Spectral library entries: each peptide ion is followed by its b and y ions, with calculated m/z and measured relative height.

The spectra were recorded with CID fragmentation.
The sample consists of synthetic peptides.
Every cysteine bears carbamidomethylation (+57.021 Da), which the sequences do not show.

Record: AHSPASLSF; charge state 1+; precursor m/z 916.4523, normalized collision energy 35
296.135=3 = b3,
393.188=1 = b4,
453.234=3 = y4,
464.225=4 = b5,
524.271=1 = y5,
551.257=4 = b6,
621.324=100 = y6,
664.341=54 = b7,
708.356=61 = y7,
751.373=46 = b8,
845.415=5 = y8

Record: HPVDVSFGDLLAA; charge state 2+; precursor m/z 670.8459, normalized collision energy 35
534.261=13 = b10++,
548.283=6 = b5,
590.803=52 = b11++,
626.322=100 = b12++,
635.315=2 = b6,
782.383=1 = b7,
793.409=2 = y8,
954.432=3 = b9,
1067.516=8 = b10,
1180.600=4 = b11

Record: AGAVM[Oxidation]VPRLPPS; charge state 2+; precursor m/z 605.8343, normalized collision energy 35
200.103=3 = b3,
203.103=8 = y2,
299.171=8 = b4,
300.155=60 = y3,
333.700=1 = y6++,
383.235=2 = y7++,
413.239=16 = y4,
446.207=16 = b5,
456.752=15 = y8++,
504.787=45 = b10++,
506.286=27 = y9++,
541.805=25 = y10++,
545.275=69 = b6,
553.313=30 = b11++,
569.341=27 = y5,
570.316=11 = y11++,
642.328=5 = b7,
666.393=100 = y6,
765.462=33 = y7,
798.429=19 = b8,
911.513=95 = b9,
912.497=71 = y8,
1008.566=2 = b10,
1011.566=3 = y9,
1082.603=2 = y10

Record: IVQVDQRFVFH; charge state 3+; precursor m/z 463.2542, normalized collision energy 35
156.077=1 = y1,
213.160=13 = b2,
303.145=1 = y2,
341.218=6 = b3,
402.214=1 = y3,
417.224=24 = y6++,
420.240=2 = b7++,
440.287=2 = b4,
474.738=3 = y7++,
524.272=18 = y8++,
555.314=6 = b5,
588.301=100 = y9++,
637.836=12 = y10++

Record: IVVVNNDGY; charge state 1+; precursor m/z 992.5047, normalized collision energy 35
312.228=10 = b3,
354.130=7 = y3,
411.297=26 = b4,
468.173=9 = y4,
525.340=6 = b5,
582.215=83 = y5,
639.382=28 = b6,
681.284=100 = y6,
754.409=85 = b7,
780.352=58 = y7,
811.431=21 = b8,
879.421=14 = y8

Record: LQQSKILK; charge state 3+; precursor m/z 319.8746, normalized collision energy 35
130.602=8 = y2++,
147.113=8 = y1,
187.144=4 = y3++,
242.150=36 = b2,
260.197=8 = y2,
294.708=12 = y5++,
349.713=36 = b6++,
358.737=64 = y6++,
373.281=20 = y3,
406.255=8 = b7++,
422.766=100 = y7++,
588.408=4 = y5

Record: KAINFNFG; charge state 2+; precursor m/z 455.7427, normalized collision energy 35
200.139=2 = b2,
223.108=17 = y2,
313.223=19 = b3,
337.151=7 = y3,
344.692=7 = b6++,
418.227=100 = b7++,
427.266=14 = b4,
484.219=8 = y4,
574.335=11 = b5,
598.262=10 = y5,
688.378=44 = b6,
711.346=2 = y6,
835.446=2 = b7

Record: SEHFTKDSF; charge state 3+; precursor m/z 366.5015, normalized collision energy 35
166.086=35 = y1,
217.082=9 = b2,
251.108=2 = b4++,
299.148=2 = y5++,
301.632=7 = b5++,
354.141=74 = b3,
372.682=2 = y6++,
423.193=9 = b7++,
441.211=44 = y7++,
466.709=100 = b8++,
496.240=42 = y4,
501.209=2 = b4,
505.733=33 = y8++,
597.288=9 = y5,
602.257=2 = b5

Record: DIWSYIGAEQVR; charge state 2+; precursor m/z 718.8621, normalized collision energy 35
274.187=8 = y2,
402.246=15 = y3,
415.198=8 = b3,
502.230=10 = b4,
531.289=33 = y4,
602.326=36 = y5,
604.807=46 = y10++,
659.347=100 = y6,
661.349=8 = y11++,
665.293=54 = b5,
772.431=62 = y7,
778.377=54 = b6,
835.398=18 = b7,
906.436=23 = b8,
935.495=21 = y8,
1022.527=18 = y9,
1035.478=13 = b9,
1163.537=10 = b10,
1208.606=5 = y10,
1262.605=18 = b11

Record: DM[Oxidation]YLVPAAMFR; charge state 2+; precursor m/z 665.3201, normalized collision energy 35
263.070=5 = b2,
322.187=3 = y2,
426.133=12 = b3,
453.228=3 = y3,
524.265=2 = y4,
534.289=3 = y9++,
539.217=24 = b4,
595.302=2 = y5,
607.807=7 = y10++,
638.285=66 = b5,
692.355=100 = y6,
735.338=1 = b6,
791.423=31 = y7,
806.375=2 = b7,
877.412=3 = b8,
904.507=10 = y8,
1008.453=3 = b9,
1067.571=12 = y9,
1155.521=1 = b10

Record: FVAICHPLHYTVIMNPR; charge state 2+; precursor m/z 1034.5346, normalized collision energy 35
318.181=2 = b3,
386.215=2 = y3,
431.265=1 = b4,
517.255=5 = y4,
591.296=1 = b5,
619.811=3 = b10++,
630.339=10 = y5,
670.861=6 = y11++,
728.355=21 = b6,
729.408=10 = y6,
739.390=6 = y12++,
776.411=1 = b13++,
819.406=13 = y13++,
825.408=2 = b7,
830.455=14 = y7,
875.948=15 = y14++,
898.952=1 = b15++,
911.466=24 = y15++,
938.492=6 = b8,
961.000=1 = y16++,
993.519=20 = y8,
1075.551=10 = b9,
1130.578=20 = y9,
1238.614=8 = b10,
1243.662=6 = y10,
1339.662=2 = b11,
1340.714=100 = y11,
1438.730=5 = b12,
1477.773=17 = y12,
1551.814=5 = b13,
1637.804=10 = y13,
1682.854=4 = b14,
1796.897=6 = b15

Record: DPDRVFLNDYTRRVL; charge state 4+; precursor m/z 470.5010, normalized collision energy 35
213.087=3 = b2,
242.611=3 = b4++,
269.833=1 = y6+++,
292.145=5 = b5++,
328.114=2 = b3,
346.189=2 = y8+++,
365.680=18 = b6++,
383.884=11 = y9+++,
404.245=20 = y6++,
422.222=20 = b7++,
432.907=22 = y10+++,
461.759=100 = y7++,
479.243=2 = b8++,
484.215=6 = b4,
517.963=9 = y12+++,
518.780=60 = y8++,
536.757=2 = b9++,
550.278=3 = b13+++,
556.306=96 = y13+++,
575.322=78 = y9++,
583.283=20 = b5,
588.657=30 = y14+++,
648.857=50 = y10++,
698.391=2 = y11++,
730.352=9 = b6,
843.436=2 = b7

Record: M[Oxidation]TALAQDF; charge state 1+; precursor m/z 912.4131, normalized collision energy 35
320.127=11 = b3,
409.172=11 = y3,
433.212=29 = b4,
480.209=16 = y4,
504.249=37 = b5,
593.293=25 = y5,
632.307=40 = b6,
664.330=17 = y6,
747.334=100 = b7,
765.378=3 = y7

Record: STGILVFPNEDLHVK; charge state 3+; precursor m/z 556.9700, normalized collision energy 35
189.087=8 = b2,
246.181=4 = y2,
359.193=15 = b4,
383.240=3 = y3,
427.722=1 = y7++,
472.277=11 = b5,
476.248=58 = y8++,
496.324=2 = y4,
549.783=33 = y9++,
571.345=5 = b6,
599.317=33 = y10++,
611.351=3 = y5,
655.859=81 = y11++,
712.401=15 = y12++,
718.413=1 = b7,
740.912=100 = y13++,
761.899=1 = b14++,
791.435=3 = y14++,
854.437=2 = y7,
951.489=12 = y8,
1098.558=4 = y9